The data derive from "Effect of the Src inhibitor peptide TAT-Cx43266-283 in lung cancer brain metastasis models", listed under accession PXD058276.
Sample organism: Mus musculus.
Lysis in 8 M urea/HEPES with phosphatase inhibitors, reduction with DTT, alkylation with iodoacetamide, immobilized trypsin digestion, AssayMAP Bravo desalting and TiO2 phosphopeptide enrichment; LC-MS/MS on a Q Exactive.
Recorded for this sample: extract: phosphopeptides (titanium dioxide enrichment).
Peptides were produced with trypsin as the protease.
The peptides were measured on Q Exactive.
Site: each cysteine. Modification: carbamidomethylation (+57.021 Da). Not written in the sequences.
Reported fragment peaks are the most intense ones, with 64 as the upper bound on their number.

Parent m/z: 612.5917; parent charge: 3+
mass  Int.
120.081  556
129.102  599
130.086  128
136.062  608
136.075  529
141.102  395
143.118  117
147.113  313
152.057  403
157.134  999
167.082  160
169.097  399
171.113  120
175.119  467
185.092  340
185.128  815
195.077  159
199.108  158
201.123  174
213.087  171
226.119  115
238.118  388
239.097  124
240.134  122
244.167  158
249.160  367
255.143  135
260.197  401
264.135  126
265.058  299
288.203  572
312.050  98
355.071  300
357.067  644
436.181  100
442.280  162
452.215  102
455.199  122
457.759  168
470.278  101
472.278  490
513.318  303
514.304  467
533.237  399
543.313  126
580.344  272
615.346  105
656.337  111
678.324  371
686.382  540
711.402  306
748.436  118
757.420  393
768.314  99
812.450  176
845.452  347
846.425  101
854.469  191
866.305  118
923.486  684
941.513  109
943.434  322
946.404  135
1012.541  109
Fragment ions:
- y1, 175.119
- y2, 288.203
- y5, 615.346
- y6, 686.382
- y7, 757.420
- y8, 854.469
- b2, 185.092
- y9-98, 923.486
- b2-18, 167.082
- int PAA, 240.134
Top hit: SPS(+79.97)PPPDGS(+79.97)PAATPEIR 0.40; or S(+79.97)PS(+79.97)PPPDGSPAATPEIR 0.30; or S(+79.97)PSPPPDGS(+79.97)PAATPEIR 0.25
Localization is not certain.
Protein: Myc box-dependent-interacting protein 1 (Bin1, O08539) | Observed mass: 1834.753 Da